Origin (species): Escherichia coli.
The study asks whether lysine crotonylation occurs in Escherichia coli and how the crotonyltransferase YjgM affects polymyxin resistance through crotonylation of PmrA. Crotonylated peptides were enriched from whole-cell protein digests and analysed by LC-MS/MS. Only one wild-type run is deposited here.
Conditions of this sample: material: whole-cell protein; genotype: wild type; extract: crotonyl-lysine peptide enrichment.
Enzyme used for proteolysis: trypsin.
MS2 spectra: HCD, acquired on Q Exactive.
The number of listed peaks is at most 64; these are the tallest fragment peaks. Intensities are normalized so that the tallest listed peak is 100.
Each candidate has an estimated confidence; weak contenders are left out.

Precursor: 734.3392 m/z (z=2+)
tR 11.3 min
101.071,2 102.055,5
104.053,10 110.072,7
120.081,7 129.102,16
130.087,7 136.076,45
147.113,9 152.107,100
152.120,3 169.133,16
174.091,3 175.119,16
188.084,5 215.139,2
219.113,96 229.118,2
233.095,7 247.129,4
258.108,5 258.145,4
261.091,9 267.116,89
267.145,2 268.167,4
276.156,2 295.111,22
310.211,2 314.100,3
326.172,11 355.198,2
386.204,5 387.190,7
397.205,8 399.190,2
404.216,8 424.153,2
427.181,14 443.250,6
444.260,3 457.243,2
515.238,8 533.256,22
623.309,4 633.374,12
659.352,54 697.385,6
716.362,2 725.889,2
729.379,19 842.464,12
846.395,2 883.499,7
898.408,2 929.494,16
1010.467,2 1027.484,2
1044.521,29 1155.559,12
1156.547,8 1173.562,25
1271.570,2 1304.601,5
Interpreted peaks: 147.113 -> y1+ +K; 276.156 -> y2+ +E; 404.216 -> y3+ +Q; 533.256 -> y4+ +E; 729.379 -> y5+ +K(+68.03); 842.464 -> y6+ +L; 929.494 -> y7+ +S; 1044.521 -> y8+ +N(+0.98); 1173.562 -> y9+ +E; 1304.601 -> y10+ +M; 295.111 -> b2+ +YM; 424.153 -> b3+ +E; 129.102 -> y1-H2O+; 130.087 -> y1-NH3+; 258.145 -> y2-H2O+; 386.204 -> y3-H2O+; 387.190 -> y3-NH3+; 1027.484 -> y8-NH3+; 1155.559 -> y9-H2O+; 1156.547 -> y9-NH3+; 267.116 -> a2+; 233.095 -> internal ME-CO; 258.108 -> internal EQ; 261.091 -> internal ME; 310.211 -> internal LK(+68.03); 326.172 -> internal K(+68.03)E; 101.071 -> imm(Q); 102.055 -> imm(E); 104.053 -> imm(M); 136.076 -> imm(Y)
Peptide candidates:
1) YMEN(+0.98)SLK(+68.03)EQEK, probability 90%
Calculated monoisotopic mass: 1466.6599 Da
Share of listed intensity explained: 50%
Bond coverage: 10 of 10
Protein match: FKBP-type peptidyl-prolyl cis-trans isomerase FkpA (fkpA, P65765)
Observed mass: 1466.664 Da
Stretches of unproven order: none